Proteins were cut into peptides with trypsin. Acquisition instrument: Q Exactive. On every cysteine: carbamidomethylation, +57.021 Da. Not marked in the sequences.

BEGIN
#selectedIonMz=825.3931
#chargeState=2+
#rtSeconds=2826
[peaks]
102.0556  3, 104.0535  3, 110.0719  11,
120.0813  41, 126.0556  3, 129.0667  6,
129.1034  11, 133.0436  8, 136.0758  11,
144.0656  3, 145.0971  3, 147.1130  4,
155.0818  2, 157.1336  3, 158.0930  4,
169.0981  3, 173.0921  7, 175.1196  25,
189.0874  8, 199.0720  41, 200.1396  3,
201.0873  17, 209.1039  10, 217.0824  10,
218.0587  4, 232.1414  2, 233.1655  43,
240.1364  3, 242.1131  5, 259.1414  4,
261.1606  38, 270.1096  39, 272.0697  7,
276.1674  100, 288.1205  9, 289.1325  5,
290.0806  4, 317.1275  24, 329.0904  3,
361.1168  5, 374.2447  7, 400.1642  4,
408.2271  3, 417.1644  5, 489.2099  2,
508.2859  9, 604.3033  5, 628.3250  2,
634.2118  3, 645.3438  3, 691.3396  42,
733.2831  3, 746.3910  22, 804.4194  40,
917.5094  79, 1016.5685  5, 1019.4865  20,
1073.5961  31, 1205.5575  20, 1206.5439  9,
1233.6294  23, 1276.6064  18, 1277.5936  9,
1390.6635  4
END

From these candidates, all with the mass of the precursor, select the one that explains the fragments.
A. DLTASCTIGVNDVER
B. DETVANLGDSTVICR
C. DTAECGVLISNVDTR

The answer is C.

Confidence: 99%
Ion assignments: 102.0556 = imm E; 133.0436 = imm C(cam); 145.0971 = TA-CO internal; 155.0818 = TA-H2O internal; 158.0930 = y1-NH3; 173.0921 = TA internal; 175.1196 = y1; 189.0874 = a2; 199.0720 = b2-H2O; 201.0873 = AE internal; 217.0824 = b2; 218.0587 = CG internal; 259.1414 = y2-NH3; 270.1096 = b3-H2O; 272.0697 = EC-H2O internal; 276.1674 = y2; 288.1205 = b3; 290.0806 = EC internal; 317.1275 = CGV internal; 361.1168 = AEC internal; 417.1644 = b4; 604.3033 = y5; 634.2118 = b6; 691.3396 = y6; 733.2831 = b7; 804.4194 = y7; 917.5094 = y8; 1016.5685 = y9; 1073.5961 = y10; 1233.6294 = y11